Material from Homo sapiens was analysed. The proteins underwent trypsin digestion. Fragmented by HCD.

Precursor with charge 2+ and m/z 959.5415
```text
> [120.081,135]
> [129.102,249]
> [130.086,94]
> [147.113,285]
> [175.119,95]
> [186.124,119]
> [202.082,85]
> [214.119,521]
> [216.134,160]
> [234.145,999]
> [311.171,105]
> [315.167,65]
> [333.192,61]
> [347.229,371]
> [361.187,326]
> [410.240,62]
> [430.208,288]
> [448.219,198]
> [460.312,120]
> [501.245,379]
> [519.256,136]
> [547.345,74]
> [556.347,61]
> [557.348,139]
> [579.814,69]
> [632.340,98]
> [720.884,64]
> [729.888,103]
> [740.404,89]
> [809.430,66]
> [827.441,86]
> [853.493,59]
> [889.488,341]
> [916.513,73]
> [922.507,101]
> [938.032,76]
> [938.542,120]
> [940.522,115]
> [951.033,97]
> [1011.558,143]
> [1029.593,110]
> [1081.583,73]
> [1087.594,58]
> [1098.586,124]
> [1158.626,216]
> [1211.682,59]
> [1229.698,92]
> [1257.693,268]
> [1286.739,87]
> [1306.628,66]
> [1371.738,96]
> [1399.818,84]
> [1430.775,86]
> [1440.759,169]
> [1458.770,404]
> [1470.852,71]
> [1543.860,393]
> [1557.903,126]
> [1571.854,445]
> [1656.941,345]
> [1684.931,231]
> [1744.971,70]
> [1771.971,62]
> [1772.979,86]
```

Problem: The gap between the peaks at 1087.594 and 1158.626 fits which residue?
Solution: The gap equals 71.032 and corresponds to alanine (A), which has a residue mass of 71.037.

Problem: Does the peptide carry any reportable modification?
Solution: Yes. Reportable: carbamylation on the N-terminus.

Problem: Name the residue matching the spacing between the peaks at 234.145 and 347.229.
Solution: Difference 113.084, in line with leucine or isoleucine (L/I) (residue mass 113.084).

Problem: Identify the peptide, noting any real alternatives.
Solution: (+43.01)-GLFSAITRPTAVNSLISK
Probability: 99%

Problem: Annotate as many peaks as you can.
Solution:
| m/z | ion |
|---|---|
| 234.15 | y2 |
| 214.12 | b2 |
| 1571.85 | b15 |
| 1458.77 | b14 |
| 1543.86 | a15 |
| 501.25 | b5-18 |
| 347.23 | y3 |
| 1656.94 | a16 |
| 889.49 | b8 |
| 361.19 | b3 |
| 430.21 | b4-18 |
| 147.11 | y1 |
| 1257.69 | b12 |
| 129.10 | y1-18 |
| 1684.93 | b16 |
| 1158.63 | b11 |
| 448.22 | b4 |
| 1440.76 | b14-18 |
| 216.13 | y2-18 |
| 519.26 | b5 |
| 120.08 | imm. F |
| 1557.90 | y15 |
| 460.31 | y4 |
| 186.12 | a2 |
| 1029.59 | y10 |
| 729.89 | b14^2 |
| 632.34 | b6 |
| 951.03 | precursor-17^2 |
| 1371.74 | b13 |
| 130.09 | y1-17 |
| 1229.70 | a12 |
| 1286.74 | y12 |
| 1772.98 | b17 iso1 |
| 1430.78 | a14 |
| 202.08 | int NS |
| 1399.82 | y13 |
| 547.35 | y5 |
| 1470.85 | y14 |
| 579.81 | b11^2 |
| 315.17 | int NSL |
| 720.88 | b14-18^2 |
| 1771.97 | b17 |
| 333.19 | a3 |
| 1087.59 | b10 |

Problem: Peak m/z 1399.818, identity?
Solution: m/z 1399.818 is labelled y13, which refers to the last 13 residues (ITRPTAVNSLISK), charge 1+.

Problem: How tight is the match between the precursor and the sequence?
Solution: The error is 0.0 ppm relative to the theoretical m/z of 959.5415.

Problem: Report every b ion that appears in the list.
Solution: b2, b3, b4, b5, b6, b8, b10, b11, b12, b13, b14, b15, b16 and b17.